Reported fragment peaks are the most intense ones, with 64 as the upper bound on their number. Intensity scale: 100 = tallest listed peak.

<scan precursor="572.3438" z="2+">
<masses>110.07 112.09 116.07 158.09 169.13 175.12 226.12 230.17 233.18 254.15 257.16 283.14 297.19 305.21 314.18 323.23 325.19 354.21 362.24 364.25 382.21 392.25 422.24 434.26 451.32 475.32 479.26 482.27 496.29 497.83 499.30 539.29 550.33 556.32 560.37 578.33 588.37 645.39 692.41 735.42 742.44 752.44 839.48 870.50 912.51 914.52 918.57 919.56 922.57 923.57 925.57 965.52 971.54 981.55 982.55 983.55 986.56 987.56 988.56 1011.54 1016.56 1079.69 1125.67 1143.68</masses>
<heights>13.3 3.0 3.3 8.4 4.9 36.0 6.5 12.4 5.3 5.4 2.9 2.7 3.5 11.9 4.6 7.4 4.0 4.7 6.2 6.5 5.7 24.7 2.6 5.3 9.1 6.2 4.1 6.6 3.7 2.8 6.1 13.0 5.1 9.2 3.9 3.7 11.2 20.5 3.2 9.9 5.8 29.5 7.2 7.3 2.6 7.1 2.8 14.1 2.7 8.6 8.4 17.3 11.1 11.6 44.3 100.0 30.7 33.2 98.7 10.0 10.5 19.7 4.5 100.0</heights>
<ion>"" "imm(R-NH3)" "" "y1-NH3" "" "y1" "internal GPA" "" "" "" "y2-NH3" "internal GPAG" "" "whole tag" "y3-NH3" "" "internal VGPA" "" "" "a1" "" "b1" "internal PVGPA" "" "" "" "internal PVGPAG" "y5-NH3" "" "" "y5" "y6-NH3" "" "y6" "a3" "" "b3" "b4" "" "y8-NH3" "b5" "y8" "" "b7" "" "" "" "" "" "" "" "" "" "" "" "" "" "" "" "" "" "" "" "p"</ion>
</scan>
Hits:
* (tmtpro)-SPVGPAGVR	near certain, 99%
Chemical formula: C44[13C]7H87N13[15N]2O14
Monoisotopic mass: 1142.6732 Da
Error: -0.2 ppm
Share of listed intensity explained: 38%
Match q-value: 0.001
Source protein: Proline-rich basic protein 1 (PROB1, E7EW31)
Location: 789-797
Observed mass: 1142.673 Da

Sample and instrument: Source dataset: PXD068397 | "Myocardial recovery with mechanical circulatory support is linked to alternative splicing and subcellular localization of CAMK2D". Sampled organism(s): Homo sapiens. Digestion of the proteins employed trypsin. MS used: Q Exactive HF-X. Multiply charged fragments may be listed at their singly charged m/z, since the data were charge-deconvoluted.